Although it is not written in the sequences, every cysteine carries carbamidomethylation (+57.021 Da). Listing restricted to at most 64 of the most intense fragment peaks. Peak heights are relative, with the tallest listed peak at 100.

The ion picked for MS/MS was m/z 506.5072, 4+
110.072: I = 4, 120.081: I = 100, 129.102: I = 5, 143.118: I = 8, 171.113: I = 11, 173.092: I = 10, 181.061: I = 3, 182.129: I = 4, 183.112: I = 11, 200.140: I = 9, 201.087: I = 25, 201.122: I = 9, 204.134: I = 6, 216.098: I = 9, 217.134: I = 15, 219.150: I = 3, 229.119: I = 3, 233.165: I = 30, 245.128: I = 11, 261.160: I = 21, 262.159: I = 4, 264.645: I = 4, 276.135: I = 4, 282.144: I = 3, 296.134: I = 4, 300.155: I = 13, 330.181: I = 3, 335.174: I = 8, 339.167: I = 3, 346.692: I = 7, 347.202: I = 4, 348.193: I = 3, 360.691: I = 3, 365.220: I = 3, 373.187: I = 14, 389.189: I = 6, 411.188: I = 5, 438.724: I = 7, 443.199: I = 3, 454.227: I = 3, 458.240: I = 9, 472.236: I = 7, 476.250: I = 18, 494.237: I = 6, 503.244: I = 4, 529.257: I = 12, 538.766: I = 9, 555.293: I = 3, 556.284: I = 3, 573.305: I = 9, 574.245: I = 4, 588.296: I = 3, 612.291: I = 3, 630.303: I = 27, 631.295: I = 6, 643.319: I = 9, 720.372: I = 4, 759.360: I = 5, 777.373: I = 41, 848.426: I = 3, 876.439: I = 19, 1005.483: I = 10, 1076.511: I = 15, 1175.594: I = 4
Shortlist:
* FLSQPFQVAEVFTGHMGK | 99%
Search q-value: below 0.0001
Residues the ladder does not order: F1-L2, G17-K18
Fragment assignments: F immonium 120.081; y_7 777.373; a_2 233.165; y_6 630.303; int. AE 201.087; b_2 261.160; y_8 876.439; b_4 476.250; y_10 1076.511; int. PF-CO 217.134; int. QPF 373.187; int. VAE 300.155; y_5 529.257; int. LS-H2O 183.112; int. PF 245.128; int. VA 171.113; int. AE-CO 173.092; y_9 1005.483; b_5 573.305; int. SQ 216.098; int. LS 201.122; b_4-H2O 458.240; y_12-H2O++ 643.319; y_10++ 538.766; y_3 335.174; int. VA-CO 143.118; y_8++ 438.724; y_4 472.236; y_7++ 389.189; y_9-H2O++ 494.237; y_2 204.134; y_1-H2O 129.102; y_7-H2O 759.360; int. TGH 296.134; y_11 1175.594; int. FQ 276.135; y_9++ 503.244; H immonium 110.072; b_6 720.372; b_3 348.193; y_6-H2O 612.291; b_3-H2O 330.181; b_7 848.426; int. EV 229.119; y_11++ 588.296; y_4-H2O 454.227; b_5-H2O 555.293; int. VAE-H2O 282.144

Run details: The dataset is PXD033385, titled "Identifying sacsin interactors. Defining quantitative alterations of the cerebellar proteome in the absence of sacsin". Species in the dataset: Homo sapiens and Mus musculus. The sample: strain: C57BL/6; material: cerebellum; genotype: wild type; extract: whole tissue lysate (8 M urea); method: Orbitrap Exploris 480. Digestion of the proteins employed trypsin. Fragmentation was done with HCD.